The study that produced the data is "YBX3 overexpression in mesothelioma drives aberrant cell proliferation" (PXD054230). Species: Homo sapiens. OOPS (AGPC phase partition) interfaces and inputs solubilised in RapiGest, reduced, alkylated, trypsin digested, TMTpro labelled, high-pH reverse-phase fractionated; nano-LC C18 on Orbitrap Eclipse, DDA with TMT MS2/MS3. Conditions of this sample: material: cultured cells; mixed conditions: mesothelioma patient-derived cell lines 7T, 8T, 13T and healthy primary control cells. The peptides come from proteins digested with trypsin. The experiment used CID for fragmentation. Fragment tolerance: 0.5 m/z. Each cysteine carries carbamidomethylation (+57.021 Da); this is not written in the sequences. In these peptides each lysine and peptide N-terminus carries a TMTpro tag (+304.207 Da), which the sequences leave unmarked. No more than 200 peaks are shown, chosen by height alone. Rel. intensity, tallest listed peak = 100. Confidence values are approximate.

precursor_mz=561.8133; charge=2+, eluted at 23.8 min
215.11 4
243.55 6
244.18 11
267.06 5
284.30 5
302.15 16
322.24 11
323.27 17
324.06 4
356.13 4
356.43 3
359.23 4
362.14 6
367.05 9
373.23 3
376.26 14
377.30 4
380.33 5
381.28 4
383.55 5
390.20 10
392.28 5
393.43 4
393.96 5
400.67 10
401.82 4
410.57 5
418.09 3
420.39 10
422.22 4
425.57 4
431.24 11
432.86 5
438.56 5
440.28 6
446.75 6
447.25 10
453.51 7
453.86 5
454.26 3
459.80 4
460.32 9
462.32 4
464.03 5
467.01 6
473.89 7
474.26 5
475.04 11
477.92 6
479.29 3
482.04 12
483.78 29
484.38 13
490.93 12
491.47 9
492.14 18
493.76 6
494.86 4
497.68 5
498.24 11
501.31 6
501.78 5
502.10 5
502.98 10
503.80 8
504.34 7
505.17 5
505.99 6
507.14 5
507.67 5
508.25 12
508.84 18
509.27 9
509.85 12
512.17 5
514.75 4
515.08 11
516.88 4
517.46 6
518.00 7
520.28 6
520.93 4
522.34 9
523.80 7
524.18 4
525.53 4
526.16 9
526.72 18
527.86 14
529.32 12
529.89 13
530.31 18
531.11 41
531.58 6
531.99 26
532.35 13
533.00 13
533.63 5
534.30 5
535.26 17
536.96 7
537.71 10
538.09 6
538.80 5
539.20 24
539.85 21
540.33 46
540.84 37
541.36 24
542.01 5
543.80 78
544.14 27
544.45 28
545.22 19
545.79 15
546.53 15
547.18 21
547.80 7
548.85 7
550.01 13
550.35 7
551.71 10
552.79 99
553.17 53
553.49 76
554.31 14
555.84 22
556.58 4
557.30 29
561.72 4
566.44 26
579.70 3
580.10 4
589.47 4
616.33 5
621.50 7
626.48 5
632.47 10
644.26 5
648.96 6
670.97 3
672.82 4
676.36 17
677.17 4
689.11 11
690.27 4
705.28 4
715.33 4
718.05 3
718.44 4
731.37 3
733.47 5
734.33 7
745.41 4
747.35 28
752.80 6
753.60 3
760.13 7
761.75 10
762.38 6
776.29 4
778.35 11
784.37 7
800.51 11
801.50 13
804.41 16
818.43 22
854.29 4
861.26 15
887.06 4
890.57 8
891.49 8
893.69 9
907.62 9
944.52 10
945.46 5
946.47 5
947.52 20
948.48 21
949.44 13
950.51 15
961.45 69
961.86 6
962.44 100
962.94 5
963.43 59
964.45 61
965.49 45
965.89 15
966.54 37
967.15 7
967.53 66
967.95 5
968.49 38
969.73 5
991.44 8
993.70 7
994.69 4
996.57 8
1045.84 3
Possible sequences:
1. AAGGATAGSR [confident]
Molecular formula: C39[13C]7H80N14[15N]2O16 | Calculated mass: 1121.6114 Da | Precursor error: +0.6 ppm | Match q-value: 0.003 | Protein match: Phosphatidylinositol-3-phosphate phosphatase MTMR1 (MTMR1, Q13613) | Protein positions: 31-40 | Organism: Homo sapiens | Observed mass: 1121.612 Da | Order not shown by the fragments: G4-A5, G8-S9
Assigned peaks: 376.26 (b1), 377.30 (b1 isotope), 390.20 (y4), 447.25 (b2), 504.34 (b3), 552.79 (precursor-H2O++), 632.47 (b5), 676.36 (y8), 677.17 (y8 isotope), 733.47 (b6), 747.35 (y9), 804.41 (b7), 948.48 (b9), 949.44 (b9 isotope)